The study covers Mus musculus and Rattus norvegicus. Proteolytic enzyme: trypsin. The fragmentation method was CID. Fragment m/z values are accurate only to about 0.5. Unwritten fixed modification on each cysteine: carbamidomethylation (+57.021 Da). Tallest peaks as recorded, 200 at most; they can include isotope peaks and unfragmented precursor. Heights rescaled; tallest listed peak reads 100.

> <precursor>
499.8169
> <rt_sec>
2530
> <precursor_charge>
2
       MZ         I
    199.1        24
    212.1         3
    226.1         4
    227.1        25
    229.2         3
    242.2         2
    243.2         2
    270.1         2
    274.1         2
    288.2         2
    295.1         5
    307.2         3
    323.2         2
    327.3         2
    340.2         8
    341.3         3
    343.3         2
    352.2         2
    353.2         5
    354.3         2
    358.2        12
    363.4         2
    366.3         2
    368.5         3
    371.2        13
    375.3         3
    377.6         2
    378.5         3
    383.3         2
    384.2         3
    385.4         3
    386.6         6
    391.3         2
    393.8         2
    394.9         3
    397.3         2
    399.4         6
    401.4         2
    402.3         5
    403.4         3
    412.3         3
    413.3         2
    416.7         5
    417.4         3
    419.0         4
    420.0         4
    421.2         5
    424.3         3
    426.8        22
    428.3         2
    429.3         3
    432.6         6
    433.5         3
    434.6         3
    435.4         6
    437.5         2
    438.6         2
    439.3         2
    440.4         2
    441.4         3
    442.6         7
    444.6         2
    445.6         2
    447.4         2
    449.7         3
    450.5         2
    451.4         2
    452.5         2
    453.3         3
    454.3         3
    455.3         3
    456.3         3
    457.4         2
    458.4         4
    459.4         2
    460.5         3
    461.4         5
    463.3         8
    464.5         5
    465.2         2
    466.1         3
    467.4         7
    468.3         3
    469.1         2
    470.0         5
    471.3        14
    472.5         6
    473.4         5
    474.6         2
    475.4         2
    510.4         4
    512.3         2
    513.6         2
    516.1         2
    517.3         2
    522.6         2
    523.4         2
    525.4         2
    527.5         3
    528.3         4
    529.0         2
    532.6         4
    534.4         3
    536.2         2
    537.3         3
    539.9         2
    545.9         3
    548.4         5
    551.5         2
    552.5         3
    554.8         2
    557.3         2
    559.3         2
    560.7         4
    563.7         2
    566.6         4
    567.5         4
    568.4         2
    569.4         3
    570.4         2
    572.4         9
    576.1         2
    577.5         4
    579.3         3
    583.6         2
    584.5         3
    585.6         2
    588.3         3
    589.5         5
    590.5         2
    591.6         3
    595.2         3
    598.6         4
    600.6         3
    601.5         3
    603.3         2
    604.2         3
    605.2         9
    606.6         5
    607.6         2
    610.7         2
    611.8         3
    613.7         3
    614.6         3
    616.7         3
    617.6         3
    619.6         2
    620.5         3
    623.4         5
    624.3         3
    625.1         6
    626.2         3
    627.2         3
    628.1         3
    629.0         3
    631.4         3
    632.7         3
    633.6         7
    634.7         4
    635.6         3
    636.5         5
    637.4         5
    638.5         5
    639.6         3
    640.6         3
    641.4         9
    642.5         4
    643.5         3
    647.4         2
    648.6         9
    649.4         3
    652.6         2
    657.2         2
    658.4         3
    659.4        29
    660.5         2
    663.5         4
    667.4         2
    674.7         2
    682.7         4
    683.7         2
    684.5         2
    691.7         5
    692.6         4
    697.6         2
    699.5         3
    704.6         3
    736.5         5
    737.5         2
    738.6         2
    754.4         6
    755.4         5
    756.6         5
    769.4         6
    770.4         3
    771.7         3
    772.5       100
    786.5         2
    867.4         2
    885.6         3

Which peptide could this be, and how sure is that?
  IILSTLPNK: high, 99%

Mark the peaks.
772.5 y7+ | 659.4 y6+ | 227.1 b2+ | 199.1 a2+ | 471.3 y4+ | 358.2 y3+ | 572.4 y5+ | 641.4 b6+ | 340.2 b3+ | 642.5 b6+ isotope | 528.3 b5+ | 885.6 y8+ | 660.5 y6+ isotope

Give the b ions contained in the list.
b2, b3, b5 and b6.

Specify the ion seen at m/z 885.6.
Ion y8+ is the peak at m/z 885.6: the last 8 residues (ILSTLPNK), charge 1+.

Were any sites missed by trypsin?
Zero.